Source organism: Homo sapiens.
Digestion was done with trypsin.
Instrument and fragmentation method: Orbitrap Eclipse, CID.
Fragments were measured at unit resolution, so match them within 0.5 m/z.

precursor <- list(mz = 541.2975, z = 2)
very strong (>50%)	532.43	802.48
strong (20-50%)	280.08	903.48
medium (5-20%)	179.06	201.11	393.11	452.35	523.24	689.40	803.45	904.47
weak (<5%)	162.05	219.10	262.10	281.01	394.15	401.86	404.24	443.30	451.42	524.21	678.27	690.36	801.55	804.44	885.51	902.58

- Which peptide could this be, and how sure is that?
  (tmtpro)-VDGLLTC(cam)
Match confidence: 0.98

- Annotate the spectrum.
  prec-H2O++ = 532.43, b5 = 802.48, b6 = 903.48, y2 = 280.08, b5 13C = 803.45, b4 = 689.40, b6 13C = 904.47, y1 = 179.06, y3 = 393.11, b6-H2O = 885.51, y6 = 678.27, b1 = 404.24, b4 13C = 690.36, y2-H2O = 262.10, y3 13C = 394.15

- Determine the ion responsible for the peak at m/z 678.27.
  At m/z 678.27 the ion is y6, which denotes the last 6 residues (DGLLTC), charge 1+.

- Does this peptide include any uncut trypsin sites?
  It has none.

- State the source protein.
  N(G),N(G)-dimethylarginine dimethylaminohydrolase 1 (DDAH1, O94760), residues 268 to 274.